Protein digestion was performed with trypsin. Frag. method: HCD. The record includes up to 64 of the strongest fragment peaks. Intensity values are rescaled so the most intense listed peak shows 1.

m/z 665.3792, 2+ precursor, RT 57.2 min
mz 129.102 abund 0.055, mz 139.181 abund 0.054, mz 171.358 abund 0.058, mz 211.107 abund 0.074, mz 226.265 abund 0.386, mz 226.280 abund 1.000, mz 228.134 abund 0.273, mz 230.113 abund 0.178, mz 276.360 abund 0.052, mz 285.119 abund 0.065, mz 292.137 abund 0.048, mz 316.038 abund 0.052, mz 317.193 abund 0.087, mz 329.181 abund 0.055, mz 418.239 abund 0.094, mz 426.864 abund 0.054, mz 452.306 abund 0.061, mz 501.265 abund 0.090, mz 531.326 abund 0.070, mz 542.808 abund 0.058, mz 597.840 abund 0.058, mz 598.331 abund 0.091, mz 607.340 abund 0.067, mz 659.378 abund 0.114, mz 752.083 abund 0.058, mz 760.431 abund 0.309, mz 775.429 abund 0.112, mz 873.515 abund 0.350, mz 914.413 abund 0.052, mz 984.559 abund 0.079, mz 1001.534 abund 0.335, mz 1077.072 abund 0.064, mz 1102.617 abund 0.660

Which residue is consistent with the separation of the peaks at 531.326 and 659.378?
The difference is 128.052, which corresponds to glutamine (Q), residue mass 128.059.

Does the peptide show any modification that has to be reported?
Nope.

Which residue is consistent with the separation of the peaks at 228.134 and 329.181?
The gap equals 101.047 and corresponds to threonine (T), which has a residue mass of 101.048.

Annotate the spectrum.
- y10, 1102.617
- y8, 873.515
- y7, 760.431
- b2, 228.134
- internal QT, 230.113
- y6, 659.378
- y4, 418.239
- y3, 317.193
- b2-NH3, 211.107
- y5, 531.326
- y10-H2O++, 542.808
- b3, 329.181

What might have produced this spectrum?
VQTQLTQLTAAR
Probability correct: 99%

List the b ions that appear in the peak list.
b2 and b3.

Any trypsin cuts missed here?
None.